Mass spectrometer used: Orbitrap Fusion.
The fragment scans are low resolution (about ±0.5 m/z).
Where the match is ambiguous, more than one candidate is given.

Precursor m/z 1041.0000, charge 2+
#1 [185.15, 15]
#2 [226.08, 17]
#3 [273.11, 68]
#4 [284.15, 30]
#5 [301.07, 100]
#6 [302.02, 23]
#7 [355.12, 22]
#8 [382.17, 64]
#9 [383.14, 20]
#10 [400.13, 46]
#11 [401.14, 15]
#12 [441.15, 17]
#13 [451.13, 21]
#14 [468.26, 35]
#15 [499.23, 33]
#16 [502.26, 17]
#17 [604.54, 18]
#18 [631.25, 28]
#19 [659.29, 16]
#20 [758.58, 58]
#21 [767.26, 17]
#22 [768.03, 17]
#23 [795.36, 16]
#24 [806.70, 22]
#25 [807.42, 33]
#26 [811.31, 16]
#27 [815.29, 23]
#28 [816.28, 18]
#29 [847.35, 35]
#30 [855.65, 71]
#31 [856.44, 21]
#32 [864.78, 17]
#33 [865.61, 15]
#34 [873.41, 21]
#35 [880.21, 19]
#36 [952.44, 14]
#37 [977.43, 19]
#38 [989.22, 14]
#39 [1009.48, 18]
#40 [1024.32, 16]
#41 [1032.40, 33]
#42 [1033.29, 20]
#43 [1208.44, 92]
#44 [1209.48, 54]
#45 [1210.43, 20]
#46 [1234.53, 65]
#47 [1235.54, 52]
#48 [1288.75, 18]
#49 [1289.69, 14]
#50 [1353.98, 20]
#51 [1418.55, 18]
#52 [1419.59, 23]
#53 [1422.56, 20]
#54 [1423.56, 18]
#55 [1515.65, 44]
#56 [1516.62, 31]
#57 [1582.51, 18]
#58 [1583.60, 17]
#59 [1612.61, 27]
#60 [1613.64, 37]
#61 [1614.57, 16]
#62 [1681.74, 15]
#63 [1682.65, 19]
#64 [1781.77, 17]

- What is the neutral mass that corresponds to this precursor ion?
  In daltons, 2079.985, from (m/z − 1.00728) × 2.

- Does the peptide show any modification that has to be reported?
  Yes, this peptide has carbamidomethylation on C5 and a heavy SILAC label on K17.

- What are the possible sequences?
  1. HYVVC[Carbamidomethyl]STPQSQYYLAEK[Label:13C(6)15N(2)] (99%)

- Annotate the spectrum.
  273.11 (a2), 284.15 (y2), 301.07 (b2), 355.12 (y3), 382.17 (b3-H2O), 383.14 (b3-H2O isotope), 400.13 (b3), 401.14 (b3 isotope), 451.13 (y4-NH3), 468.26 (y4), 499.23 (b4), 631.25 (y5), 659.29 (b5), 807.42 (b13++), 847.35 (b7), 1009.48 (y8), 1032.40 (parent-H2O++), 1234.53 (y10), 1235.54 (y10 isotope), 1422.56 (y12), 1423.56 (y12 isotope), 1613.64 (b13), 1614.57 (b13 isotope), 1681.74 (y14), 1682.65 (y14 isotope)

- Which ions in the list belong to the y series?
  y2, y3, y4, y5, y8, y10, y12 and y14.

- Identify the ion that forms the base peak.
  For m/z 301.07, the assignment is b2: the first 2 residues (HY), charge 1+.